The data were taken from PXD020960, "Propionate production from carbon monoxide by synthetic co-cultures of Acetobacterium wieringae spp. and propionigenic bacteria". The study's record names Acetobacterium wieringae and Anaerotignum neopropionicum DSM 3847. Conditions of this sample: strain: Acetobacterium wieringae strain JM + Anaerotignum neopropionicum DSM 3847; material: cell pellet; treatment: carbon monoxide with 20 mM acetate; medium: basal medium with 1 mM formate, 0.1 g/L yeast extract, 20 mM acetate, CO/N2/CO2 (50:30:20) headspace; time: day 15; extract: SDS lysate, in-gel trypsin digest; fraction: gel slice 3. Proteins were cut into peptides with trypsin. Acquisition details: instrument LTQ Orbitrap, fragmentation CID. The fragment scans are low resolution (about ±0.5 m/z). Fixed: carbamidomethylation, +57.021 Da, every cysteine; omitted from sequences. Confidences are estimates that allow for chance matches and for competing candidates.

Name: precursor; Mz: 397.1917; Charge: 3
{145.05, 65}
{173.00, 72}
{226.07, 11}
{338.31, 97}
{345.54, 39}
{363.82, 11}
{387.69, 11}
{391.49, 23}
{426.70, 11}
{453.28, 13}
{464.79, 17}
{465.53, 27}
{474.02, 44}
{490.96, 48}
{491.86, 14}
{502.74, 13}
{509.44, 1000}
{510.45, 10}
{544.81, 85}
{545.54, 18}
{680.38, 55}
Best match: TAAQEVHDYR (very high)
Molecular formula: C50H76N16O18 | Calculated mass: 1188.5523 Da | Precursor error: +0.8 ppm | Intensity explained: 85% | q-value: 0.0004 | Protein: Ferritin (ftn, A0A136WFG9) | Residues: 106-115 | Protein's organism: Anaerotignum neopropionicum | Termini: one end was not made by the enzyme
Marked peaks: 338.31 is y2, 345.54 is y5 2+, 474.02 is y7 2+, 509.44 is y8 2+, 544.81 is y9 2+, 173.00 is b2, 145.05 is a2, 391.49 is prec-H2O 3+